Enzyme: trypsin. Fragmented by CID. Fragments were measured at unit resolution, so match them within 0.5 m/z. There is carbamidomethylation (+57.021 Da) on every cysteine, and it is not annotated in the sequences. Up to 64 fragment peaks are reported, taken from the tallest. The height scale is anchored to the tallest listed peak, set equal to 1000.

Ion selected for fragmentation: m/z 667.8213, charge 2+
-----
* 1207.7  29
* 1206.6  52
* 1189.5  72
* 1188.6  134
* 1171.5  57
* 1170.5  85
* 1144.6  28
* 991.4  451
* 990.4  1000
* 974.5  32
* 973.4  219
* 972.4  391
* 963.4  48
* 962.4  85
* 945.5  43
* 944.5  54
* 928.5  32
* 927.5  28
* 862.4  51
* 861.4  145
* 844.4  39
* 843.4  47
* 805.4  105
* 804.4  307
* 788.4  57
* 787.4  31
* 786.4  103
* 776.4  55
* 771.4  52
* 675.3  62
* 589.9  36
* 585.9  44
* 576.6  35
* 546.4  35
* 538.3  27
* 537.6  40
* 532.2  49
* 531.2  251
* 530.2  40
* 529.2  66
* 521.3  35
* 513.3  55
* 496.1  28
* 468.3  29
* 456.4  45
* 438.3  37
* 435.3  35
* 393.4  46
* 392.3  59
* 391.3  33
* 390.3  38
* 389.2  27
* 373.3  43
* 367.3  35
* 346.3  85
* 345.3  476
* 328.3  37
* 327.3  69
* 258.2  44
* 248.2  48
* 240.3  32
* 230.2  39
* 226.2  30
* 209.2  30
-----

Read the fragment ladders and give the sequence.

Converting the precursor at m/z 667.8213 (2+) to neutral mass gives 1333.628 Da.

Starting from water plus a proton (19.018), the y series reads from the C-terminus:
y2 248.2: +229.2 = a gap, perhaps D + N, or K/Q + T
y3 345.3: +97.1 = P
y? 531.2: +185.9 = a gap, perhaps W, or A + D, or E + G, or S + V
y? 788.4: +257.2 = a gap, perhaps A + W, or C(+57.02) + P, or E + K/Q, or R + T
y? 944.5: +156.1 = R
Going from the last y ion to the whole peptide (MH+): 390.1 = unidentified residues

Stepping through the b ions from the N-terminus, beginning from a proton (1.007):
b? 675.3: +674.3 = unidentified residues
b? 804.4: +129.1 = E
b? 861.4: +57.0 = G
b? 990.4: +129.0 = E
b? 1188.6: +198.2 = a gap, perhaps P + T, or V + V
Last b ion to whole peptide (MH+, less water): 128.0 = K/Q

Across the two ladders, b 675.3 to the complement of y 788.4: 128.1 = K/Q
Across the two ladders, b 1188.6 to the complement of y 248.2: 101.2 = T

Reading, N- to C-terminus: <gap 390.1>R(K/Q)EGEPT(K/Q) (unresolved stretches are given as masses).

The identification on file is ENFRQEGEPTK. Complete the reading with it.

390.1 Da is ENF, whose residues add up to 390.154.
The whole peptide comes to 1333.626 Da, against 1333.628 measured.

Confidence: 99%
Fragment ions: 226.2 (b2-H2O+), 230.2 (y2-H2O+), 248.2 (y2+), 327.3 (y3-H2O+), 345.3 (y3+), 513.3 (y5-H2O+), 529.2 (b4-H2O+), 531.2 (y5+), 532.2 (y5+ M+1), 546.4 (y9++), 675.3 (b5+), 771.4 (y7-NH3+), 776.4 (a6+), 786.4 (b6-H2O+), 788.4 (y7+), 804.4 (b6+), 805.4 (b6+ M+1), 843.4 (b7-H2O+), 861.4 (b7+), 862.4 (b7+ M+1), 927.5 (y8-NH3+), 944.5 (y8+), 962.4 (a8+), 972.4 (b8-H2O+), 990.4 (b8+), 991.4 (b8+ M+1), 1170.5 (b10-H2O+), 1188.6 (b10+), 1189.5 (b10+ M+1)